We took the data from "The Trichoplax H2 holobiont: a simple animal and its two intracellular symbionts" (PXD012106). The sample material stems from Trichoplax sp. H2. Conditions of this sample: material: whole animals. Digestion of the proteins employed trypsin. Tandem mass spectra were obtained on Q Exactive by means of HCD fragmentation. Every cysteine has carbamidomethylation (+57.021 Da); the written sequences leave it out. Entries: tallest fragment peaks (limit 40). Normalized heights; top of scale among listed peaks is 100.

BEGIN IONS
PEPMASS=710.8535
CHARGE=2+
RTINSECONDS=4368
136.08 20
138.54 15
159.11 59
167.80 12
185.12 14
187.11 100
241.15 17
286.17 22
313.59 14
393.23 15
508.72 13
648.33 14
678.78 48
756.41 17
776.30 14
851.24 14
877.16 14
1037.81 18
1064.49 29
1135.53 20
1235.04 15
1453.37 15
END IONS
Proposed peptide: SVVATNNSSLESGR (prob. 90%)
Elemental formula: C56H97N19O24
Theoretical neutral mass: 1419.6954 Da
Protein: Protein kinase domain-containing protein (TRIADDRAFT_23127, B3RTD3)
Residues: 335-348
Observed mass: 1419.692 Da
Residues the ladder does not order: S1-V2, T5-S8, S9-R14
Interpreted peaks: 648.33: y6, 1064.49: y10, 1135.53: y11 +A, 187.11: b2 +SV, 286.17: b3 +V, 159.11: a2